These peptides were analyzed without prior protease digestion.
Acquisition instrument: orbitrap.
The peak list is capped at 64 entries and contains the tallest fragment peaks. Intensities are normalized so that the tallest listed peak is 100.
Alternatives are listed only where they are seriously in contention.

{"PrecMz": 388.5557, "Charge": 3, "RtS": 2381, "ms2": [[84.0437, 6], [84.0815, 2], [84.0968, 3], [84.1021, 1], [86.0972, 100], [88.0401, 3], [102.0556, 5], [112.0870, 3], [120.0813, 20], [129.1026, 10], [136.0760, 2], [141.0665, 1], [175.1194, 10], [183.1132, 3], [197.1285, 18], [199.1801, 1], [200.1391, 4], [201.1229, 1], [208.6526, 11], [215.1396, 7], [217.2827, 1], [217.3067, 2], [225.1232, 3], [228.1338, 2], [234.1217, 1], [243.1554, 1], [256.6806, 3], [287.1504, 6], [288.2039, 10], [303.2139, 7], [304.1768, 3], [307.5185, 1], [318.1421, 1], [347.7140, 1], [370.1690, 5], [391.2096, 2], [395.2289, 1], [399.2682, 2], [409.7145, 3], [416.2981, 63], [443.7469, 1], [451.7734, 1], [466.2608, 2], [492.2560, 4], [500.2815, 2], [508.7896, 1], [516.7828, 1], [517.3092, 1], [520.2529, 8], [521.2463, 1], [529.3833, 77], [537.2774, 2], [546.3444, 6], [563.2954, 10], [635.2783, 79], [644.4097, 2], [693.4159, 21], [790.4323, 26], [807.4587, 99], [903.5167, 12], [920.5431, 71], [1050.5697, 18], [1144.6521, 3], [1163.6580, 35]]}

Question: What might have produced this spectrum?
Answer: FRSEDIKRL
Probability correct: 99%

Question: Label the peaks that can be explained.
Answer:
86.0972 immonium L/I
635.2783 b5
529.3833 y4
416.2981 y3
1163.6580 parent
120.0813 immonium F
208.6526 y3^2
288.2039 y2
520.2529 b4
287.1504 b2-17
84.0437 immonium E-18
102.0556 immonium E
492.2560 a4
200.1391 y3-17^2
112.0870 immonium R-17
304.1768 b2
256.6806 y4-17^2
88.0401 immonium D
84.0815 immonium K-17
399.2682 y3-17
644.4097 y5
391.2096 b3
500.2815 y8-17^2
318.1421 b5^2
516.7828 b8^2

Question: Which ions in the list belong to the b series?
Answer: b2, b3, b4, b5 and b8.

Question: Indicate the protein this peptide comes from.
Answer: Conserved oligomeric Golgi complex subunit 4 (COG4, Q9H9E3), residues 775 to 783.

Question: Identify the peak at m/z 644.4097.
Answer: The m/z 644.4097 peak is y5, meaning the last 5 residues (DIKRL), charge 1+.